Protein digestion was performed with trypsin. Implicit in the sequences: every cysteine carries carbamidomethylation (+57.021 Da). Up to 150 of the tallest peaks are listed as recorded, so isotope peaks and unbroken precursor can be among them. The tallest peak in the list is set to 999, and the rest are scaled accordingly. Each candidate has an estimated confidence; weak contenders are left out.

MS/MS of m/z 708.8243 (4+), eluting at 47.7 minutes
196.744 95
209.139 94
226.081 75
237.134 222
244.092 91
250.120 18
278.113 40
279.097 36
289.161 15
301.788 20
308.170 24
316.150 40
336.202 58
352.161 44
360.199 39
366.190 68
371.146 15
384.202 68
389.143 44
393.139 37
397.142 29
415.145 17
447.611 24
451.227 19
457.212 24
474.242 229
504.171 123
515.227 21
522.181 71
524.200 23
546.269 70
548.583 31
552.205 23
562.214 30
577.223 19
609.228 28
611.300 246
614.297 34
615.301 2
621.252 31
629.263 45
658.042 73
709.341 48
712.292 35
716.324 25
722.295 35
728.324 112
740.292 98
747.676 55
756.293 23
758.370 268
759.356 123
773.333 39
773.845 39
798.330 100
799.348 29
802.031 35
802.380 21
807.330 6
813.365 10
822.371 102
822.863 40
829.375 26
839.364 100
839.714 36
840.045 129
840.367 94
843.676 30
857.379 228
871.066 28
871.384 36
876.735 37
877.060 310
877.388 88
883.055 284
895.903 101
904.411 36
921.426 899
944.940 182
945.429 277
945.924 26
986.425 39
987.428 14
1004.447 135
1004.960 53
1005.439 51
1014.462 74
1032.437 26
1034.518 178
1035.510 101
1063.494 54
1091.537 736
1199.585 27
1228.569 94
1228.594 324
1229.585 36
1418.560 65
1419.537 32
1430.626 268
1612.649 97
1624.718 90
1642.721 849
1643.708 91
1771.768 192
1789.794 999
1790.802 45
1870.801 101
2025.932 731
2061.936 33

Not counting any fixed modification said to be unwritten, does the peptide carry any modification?
None to report.

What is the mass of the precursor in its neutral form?
With 1.00728 as the proton mass, (m/z − 1.00728) × 4 = 2831.268 Da.

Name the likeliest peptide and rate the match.
SVENYDVHVFPDSDHGIYFHNANR [0.99]

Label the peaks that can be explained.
[(1789.79, "y15"), (921.43, "y7"), (1642.72, "y14"), (1091.54, "y9"), (2025.93, "y17"), (1228.59, "y10"), (758.37, "y6"), (611.30, "y5"), (474.24, "y4"), (237.13, "VH internal"), (1771.77, "y15-H2O"), (944.94, "y16 2+"), (1034.52, "y8"), (1004.45, "y17-H2O 2+"), (209.14, "VH-CO internal"), (244.09, "EN internal"), (1624.72, "y14-H2O"), (226.08, "EN-H2O internal"), (522.18, "ENYD internal"), (546.27, "y9 2+"), (384.20, "HVF internal"), (336.20, "VHV internal"), (1790.80, "y15 13C"), (352.16, "DVH internal"), (278.11, "NY internal"), (316.15, "b3"), (360.20, "y3"), (773.33, "y13 2+"), (393.14, "NYD internal"), (871.38, "b15 2+"), (904.41, "y7-NH3"), (279.10, "YD internal"), (839.71, "y21 3+"), (609.23, "PDSDHG internal"), (308.17, "HGI internal"), (457.21, "y4-NH3"), (552.21, "PDSDH internal"), (515.23, "YDVH internal"), (451.23, "DVHV internal"), (250.12, "NY-CO internal"), (415.15, "PDSD internal"), (289.16, "y2"), (813.37, "y14-NH3 2+")]

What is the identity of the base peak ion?
Ion: y15. m/z: 1789.794. Corresponds to the last 15 residues (FPDSDHGIYFHNANR), charge 1+.

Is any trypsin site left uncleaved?
Zero missed sites.

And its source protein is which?
Probable dipeptidyl-aminopeptidase B (SMACR_05958, A0A8S8ZUQ2), residues 864 to 887.

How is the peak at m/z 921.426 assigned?
Assignment for m/z 921.426: y7, i.e. the last 7 residues (YFHNANR), charge 1+.